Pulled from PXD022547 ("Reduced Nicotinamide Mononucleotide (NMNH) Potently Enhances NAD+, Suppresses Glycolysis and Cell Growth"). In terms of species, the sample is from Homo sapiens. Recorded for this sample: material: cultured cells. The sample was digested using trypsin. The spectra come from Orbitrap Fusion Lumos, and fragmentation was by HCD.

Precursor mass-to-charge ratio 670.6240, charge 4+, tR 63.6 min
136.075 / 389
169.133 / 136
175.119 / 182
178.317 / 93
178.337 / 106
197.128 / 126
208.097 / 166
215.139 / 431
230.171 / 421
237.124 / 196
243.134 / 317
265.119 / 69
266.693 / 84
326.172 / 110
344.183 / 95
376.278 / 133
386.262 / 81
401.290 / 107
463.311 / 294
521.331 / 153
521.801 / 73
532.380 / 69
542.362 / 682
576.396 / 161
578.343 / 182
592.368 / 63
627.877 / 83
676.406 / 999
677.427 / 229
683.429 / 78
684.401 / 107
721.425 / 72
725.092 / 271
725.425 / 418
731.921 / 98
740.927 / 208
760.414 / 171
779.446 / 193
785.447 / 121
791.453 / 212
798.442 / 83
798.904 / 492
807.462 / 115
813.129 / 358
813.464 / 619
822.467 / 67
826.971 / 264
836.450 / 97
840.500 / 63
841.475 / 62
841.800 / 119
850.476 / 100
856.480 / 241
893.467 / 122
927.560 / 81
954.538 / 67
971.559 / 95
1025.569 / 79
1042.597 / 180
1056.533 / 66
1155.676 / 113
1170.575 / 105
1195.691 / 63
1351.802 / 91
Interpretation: LETYYK(tmt)ATEPVIAFYEK(tmt)R
Match confidence: near certain
Share of listed intensity explained: 64%
Species: Homo sapiens
Measured neutral mass: 2678.467 Da
Matched peaks: y9^2+ at 676.406 | y16^3+ isotope at 813.464 | a2 at 215.139 | tag ion at 230.171 | y14^3+ isotope at 725.425 | imm. Y at 136.075 | y16^3+ at 813.129 | b2 at 243.134 | y14^3+ at 725.092 | y12^2+ at 826.971 | y11^2+ at 791.453 | y10^2+ at 740.927 | int. TY-CO at 237.124 | y15^3+ at 779.446 | y1 at 175.119 | y7^2+ at 578.343 | y6 at 1042.597 | int. YK(tmt) at 521.331 | int. PV-CO at 169.133 | int. PV at 197.128 | int. TYYK(tmt) at 785.447 | y4-NH3 at 807.462 | y7 at 1155.676 | b3-H2O at 326.172 | y10-H2O^2+ at 731.921 | y5 at 971.559 | b3 at 344.183 | y9 at 1351.802 | y2^2+ at 266.693 | y8^2+ at 627.877 | y6-NH3 at 1025.569 | y6^2+ at 521.801 | int. TY at 265.119 | y2 at 532.380 | y5-NH3 at 954.538 | int. YK(tmt)A at 592.368